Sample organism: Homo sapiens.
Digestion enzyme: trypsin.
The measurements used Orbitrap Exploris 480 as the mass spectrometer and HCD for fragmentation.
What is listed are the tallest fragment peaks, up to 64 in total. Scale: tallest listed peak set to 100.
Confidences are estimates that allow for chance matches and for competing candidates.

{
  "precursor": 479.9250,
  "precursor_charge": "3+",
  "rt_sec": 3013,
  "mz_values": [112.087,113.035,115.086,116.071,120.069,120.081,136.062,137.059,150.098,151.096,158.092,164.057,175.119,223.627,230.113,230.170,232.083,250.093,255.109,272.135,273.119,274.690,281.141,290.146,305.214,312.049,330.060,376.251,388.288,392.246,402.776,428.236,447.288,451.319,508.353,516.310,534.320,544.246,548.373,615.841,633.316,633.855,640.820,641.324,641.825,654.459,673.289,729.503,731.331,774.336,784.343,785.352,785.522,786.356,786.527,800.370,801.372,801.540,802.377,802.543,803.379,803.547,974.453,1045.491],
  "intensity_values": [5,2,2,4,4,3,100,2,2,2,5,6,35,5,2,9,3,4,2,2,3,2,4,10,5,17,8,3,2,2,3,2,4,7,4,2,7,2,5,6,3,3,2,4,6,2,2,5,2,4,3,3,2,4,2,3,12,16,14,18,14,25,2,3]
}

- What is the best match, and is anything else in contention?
    [+304.2071]-AASLTEDRDR - 99%

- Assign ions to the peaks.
  imm(R-NH3): 112.087
y1-NH3+: 158.092
y1+: 175.119
y3++: 223.627
y2-H2O+: 272.135
y2-NH3+: 273.119
y4++: 281.141
y2+: 290.146
intact tag: 305.214
b1+: 376.251
y3-H2O+: 428.236
b2+: 447.288
b3-H2O+: 516.310
b3+: 534.320
y4-NH3+: 544.246
y5-NH3+: 673.289
y6-NH3+: 774.336
y8-NH3+: 974.453
y9-NH3+: 1045.491

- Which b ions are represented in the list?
  b1, b2 and b3.

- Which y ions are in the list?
  y1, y2, y3 and y4.

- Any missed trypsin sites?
  Cleavage was missed after R8, for a total of 1.